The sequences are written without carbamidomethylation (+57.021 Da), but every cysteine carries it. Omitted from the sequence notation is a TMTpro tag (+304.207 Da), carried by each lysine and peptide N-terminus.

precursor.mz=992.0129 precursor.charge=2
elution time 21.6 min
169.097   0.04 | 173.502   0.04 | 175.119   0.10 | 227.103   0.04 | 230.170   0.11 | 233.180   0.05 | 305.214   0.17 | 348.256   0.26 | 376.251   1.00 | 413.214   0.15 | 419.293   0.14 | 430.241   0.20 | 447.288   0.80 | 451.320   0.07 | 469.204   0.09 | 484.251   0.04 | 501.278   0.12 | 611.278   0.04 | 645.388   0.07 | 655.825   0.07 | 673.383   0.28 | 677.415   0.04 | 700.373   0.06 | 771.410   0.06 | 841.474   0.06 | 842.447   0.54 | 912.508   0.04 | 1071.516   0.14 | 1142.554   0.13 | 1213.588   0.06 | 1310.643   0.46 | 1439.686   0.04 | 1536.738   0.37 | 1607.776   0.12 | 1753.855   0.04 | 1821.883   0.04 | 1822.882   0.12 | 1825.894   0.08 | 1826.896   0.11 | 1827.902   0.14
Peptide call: AAPEPAAGGDAAAQAPSAR (99%)
Modified residues: only the fixed ones
Error: -1.5 ppm
Intensity explained: 86%
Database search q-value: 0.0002
From protein: Cardiolipin synthase (CMP-forming) (Crls1, Q5U2V5)
Neutral mass: 1982.011 Da
Fragment annotation: 175.119 [y1]; 430.241 [y4]; 501.278 [y5]; 700.373 [y7]; 771.410 [y8]; 842.447 [y9]; 1071.516 [y12]; 1142.554 [y13]; 1213.588 [y14]; 1310.643 [y15]; 655.825 [y15++]; 1439.686 [y16]; 1536.738 [y17]; 1607.776 [y18]; 376.251 [b1]; 447.288 [b2]; 673.383 [b4]; 841.474 [b6]; 912.508 [b7]; 413.214 [y4-NH3]; 484.251 [y5-NH3]; 348.256 [a1]; 419.293 [a2]; 645.388 [a4]; 169.097 [int AP]; 227.103 [int PE]; 469.204 [int PAAGGD]; 305.214 [tag ion]

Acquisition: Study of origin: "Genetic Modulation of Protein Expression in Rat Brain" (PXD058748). The biological source of the sample is Rattus norvegicus. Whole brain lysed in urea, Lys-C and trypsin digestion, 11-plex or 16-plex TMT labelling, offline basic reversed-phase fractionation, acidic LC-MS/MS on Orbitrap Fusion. Sample details: material: whole brain. Proteolysis: trypsin. For these measurements the instrument was Orbitrap Fusion and fragmentation was done by HCD.